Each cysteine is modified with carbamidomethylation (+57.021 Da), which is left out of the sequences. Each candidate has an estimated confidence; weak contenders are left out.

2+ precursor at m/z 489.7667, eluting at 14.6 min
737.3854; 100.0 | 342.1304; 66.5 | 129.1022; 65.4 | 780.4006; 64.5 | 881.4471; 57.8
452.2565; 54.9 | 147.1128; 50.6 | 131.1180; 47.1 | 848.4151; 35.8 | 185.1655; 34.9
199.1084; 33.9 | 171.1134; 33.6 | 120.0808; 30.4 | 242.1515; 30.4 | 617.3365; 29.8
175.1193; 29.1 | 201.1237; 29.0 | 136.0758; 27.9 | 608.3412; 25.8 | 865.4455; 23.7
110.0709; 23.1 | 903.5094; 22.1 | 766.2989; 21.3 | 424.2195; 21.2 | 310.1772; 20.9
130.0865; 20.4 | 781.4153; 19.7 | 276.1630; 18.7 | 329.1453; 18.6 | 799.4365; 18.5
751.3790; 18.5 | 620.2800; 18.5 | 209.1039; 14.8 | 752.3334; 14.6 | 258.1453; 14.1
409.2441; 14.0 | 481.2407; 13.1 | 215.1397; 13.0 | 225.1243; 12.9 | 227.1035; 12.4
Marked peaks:
- 129.1022: y1-H2O
- 130.0865: y1-NH3
- 136.0758: immonium Y
- 147.1128: y1
- 225.1243: b2-NH3
- 242.1515: b2
- 310.1772: y2
- 329.1453: internal QEA
- 409.2441: y3
- 424.2195: b4-H2O
- 608.3412: y5
- 737.3854: y6
- 848.4151: y7-NH3
- 865.4455: y7
Match: LQEAQVYK, probability 99%
Mods: none | Formula: C44H71N11O14 | Calculated mass: 977.5182 Da | Precursor error: +0.7 ppm | Share of listed intensity explained: 38% | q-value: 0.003 | Source protein: Tetratricopeptide repeat protein 9C (Ttc9c, Q810A3) | Position in protein: 5-12 | Precursor neutral mass: 977.519 Da | Residues whose order the peaks leave open: A4-Q5

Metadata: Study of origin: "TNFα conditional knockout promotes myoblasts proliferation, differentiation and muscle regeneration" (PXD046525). The origin of the sample is Mus musculus. The study asks how loss of TNFα in muscle affects myoblast differentiation and which proteins in the TNFα pathway change. Primary myoblasts from floxed control and TNFα conditional knockout mice were differentiated for 2 days, and their nuclear and cytoplasmic proteins were profiled separately. The protease here was trypsin. Setup: Orbitrap Exploris 480, HCD.